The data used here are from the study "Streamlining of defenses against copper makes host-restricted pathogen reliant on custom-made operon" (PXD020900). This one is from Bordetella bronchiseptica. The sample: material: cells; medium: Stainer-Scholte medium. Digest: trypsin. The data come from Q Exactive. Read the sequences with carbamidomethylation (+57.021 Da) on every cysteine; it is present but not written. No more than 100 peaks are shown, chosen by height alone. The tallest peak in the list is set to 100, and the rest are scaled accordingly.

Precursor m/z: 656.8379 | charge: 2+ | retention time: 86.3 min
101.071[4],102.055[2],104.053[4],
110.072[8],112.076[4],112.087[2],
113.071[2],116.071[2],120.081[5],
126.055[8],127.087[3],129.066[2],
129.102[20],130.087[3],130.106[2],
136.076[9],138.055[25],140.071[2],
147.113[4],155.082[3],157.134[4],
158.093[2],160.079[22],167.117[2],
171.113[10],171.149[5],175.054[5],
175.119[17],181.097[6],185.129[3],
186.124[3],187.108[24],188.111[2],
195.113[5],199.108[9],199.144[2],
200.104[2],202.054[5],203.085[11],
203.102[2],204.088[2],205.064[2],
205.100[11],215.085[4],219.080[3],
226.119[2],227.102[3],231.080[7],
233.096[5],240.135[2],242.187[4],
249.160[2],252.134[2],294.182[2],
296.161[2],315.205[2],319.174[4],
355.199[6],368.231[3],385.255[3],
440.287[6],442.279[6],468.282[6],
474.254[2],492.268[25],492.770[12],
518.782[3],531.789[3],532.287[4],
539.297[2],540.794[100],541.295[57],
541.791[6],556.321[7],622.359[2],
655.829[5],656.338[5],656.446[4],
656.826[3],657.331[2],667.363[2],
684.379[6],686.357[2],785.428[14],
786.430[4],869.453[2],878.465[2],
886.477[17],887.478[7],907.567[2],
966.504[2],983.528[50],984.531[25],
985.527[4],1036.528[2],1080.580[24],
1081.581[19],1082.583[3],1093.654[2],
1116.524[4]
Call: MTPPTTQNGPLR - 99%
Chemical formula: C55H93N17O18S | Monoisotopic mass: 1311.6605 Da | Mass error: +0.6 ppm | Matched intensity: 62% | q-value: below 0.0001 | Protein match: Ornithine carbamoyltransferase (argF, Q7WKW6) | Position in protein: 1-12 | Organism: Bordetella bronchiseptica | Precursor neutral mass: 1311.661 Da | Stretches of unproven order: M1-T2, P10-L11
Fragment annotation:
175.119	y1
385.255	y3
442.279	y4
556.321	y5
684.379	y6
785.428	y7
886.477	y8
983.528	y9
492.268	y9(2+)
1080.580	y10
540.794	y10(2+)
233.096	b2
158.093	y1-17
368.231	y3-17
539.297	y5-17
869.453	y8-17
966.504	y9-17
531.789	y10-18(2+)
215.085	b2-18
205.100	a2
127.087	internal GP-28
155.082	internal GP
167.117	internal PP-28
171.113	internal TP-28
181.097	internal TP-18
195.113	internal PP
199.108	internal TP
203.102	internal TT
296.161	internal TPP
101.071	immonium Q
104.053	immonium M
112.087	immonium R-17
492.770	y9(2+) isotope
541.295	y10(2+) isotope
786.430	y7 isotope
887.478	y8 isotope
984.531	y9 isotope
985.527	y9 2nd isotope
1081.581	y10 isotope
1082.583	y10 2nd isotope